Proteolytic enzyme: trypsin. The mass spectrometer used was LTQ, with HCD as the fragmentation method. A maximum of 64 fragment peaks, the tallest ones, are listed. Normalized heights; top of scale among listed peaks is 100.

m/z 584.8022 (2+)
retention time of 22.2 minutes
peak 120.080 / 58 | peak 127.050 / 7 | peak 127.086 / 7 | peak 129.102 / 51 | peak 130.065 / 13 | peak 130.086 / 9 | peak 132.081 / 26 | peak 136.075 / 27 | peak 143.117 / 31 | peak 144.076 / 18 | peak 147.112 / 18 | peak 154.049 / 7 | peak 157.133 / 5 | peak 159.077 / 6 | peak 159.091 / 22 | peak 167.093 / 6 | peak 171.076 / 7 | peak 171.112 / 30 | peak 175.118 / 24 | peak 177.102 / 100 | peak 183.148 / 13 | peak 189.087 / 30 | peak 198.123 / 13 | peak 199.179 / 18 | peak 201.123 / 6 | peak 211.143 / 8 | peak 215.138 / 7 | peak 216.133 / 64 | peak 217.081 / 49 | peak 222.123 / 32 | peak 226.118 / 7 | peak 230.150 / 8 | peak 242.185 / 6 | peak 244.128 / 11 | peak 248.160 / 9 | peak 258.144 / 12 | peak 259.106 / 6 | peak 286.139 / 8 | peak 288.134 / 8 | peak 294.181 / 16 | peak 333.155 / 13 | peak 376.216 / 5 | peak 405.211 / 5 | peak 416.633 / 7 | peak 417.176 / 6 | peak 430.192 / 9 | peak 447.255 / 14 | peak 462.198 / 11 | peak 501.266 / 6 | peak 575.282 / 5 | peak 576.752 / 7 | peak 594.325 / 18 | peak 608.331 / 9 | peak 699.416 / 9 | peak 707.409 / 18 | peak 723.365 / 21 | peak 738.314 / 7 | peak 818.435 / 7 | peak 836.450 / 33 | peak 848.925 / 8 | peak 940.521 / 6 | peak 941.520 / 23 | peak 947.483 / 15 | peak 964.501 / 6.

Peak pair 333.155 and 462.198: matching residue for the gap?
The separation is 129.043, consistent with glutamate (E) at residue mass 129.043.

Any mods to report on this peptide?
Yes, the peptide has carbamidomethylation on the N-terminus.

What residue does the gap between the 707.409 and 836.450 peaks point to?
The match is glutamate (E): gap 129.041, residue mass 129.043.

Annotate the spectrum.
147.112 is y1 +K | 248.160 is y2 +T | 376.216 is y3 +Q | 447.255 is y4 +A | 594.325 is y5 +F | 707.409 is y6 +L | 836.450 is y7 +E | 964.501 is y8 +Q | 333.155 is b2 +[Carbamidomethyl]-FQ | 462.198 is b3 +E | 575.282 is b4 +L | 129.102 is y1-H2O | 130.086 is y1-NH3 | 230.150 is y2-H2O | 818.435 is y7-H2O | 947.483 is y8-NH3 | 177.102 is a1 | 120.080 is Imm-F

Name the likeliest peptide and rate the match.
[Carbamidomethyl]-FQELFAQTK
Conf.: probable

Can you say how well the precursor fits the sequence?
The theoretical value, m/z 584.8035, yields a relative error of -2.2 ppm.

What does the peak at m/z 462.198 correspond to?
The signal at m/z 462.198 is annotated b3: the first 3 residues (FQE), charge 1+.

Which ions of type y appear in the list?
y1, y2, y3, y4, y5, y6, y7 and y8.